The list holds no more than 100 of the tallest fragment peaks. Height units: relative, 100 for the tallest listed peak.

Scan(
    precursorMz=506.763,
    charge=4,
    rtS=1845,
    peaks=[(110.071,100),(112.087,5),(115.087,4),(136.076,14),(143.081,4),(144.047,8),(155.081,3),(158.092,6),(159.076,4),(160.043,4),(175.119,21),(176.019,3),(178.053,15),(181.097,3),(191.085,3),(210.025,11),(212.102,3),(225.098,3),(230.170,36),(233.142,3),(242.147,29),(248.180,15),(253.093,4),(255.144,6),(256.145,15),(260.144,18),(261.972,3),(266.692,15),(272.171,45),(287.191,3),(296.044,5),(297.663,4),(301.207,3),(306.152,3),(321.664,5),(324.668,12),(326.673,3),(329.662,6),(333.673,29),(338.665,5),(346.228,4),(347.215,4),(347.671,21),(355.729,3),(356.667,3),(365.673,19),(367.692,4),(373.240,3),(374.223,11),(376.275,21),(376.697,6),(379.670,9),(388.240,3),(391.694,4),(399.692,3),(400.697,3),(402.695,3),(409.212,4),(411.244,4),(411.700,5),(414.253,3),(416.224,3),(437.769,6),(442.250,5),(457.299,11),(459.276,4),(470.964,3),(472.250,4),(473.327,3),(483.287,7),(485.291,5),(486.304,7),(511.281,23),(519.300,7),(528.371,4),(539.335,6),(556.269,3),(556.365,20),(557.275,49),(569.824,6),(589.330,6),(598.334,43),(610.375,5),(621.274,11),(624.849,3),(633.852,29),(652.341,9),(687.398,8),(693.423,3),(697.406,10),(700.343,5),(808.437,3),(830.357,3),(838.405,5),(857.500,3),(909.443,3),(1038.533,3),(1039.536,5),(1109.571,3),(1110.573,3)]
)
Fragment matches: y1 +K[+229.1629] (376.275), y2^2+ +R (266.692), y6^2+ (437.769), y7^2+ +Y (519.300), y8^2+ +T (569.824), y9^2+ +G (598.334), y10^2+ +A (633.852), b3 +[+229.1629]-M[+15.9949]ED (621.274), b4^2+ +H (379.670), y4-17 (687.398), y6-17 (857.500), y9-18^2+ (589.330), y10-18^2+ (624.849), b2-64 (442.250), b3-64 (557.275), immonium H (110.071), immonium R-17 (112.087), immonium Y (136.076), intact tag (230.170)
Leading candidate: [+229.1629]-M[+15.9949]EDHAGTYGLGDRK[+229.1629] (very high, 99%)
Formula: C80[13C]8H140N22[15N]2O28S | Intensity explained: 40% | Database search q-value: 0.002 | Measured neutral mass: 2023.023 Da | Stretches of unproven order: M1-D3, G9-D12

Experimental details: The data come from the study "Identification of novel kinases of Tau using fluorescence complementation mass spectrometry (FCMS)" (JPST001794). The sample comes from Homo sapiens. The sample: treatment: in vitro phosphorylation by ZAP70. Protease used: trypsin.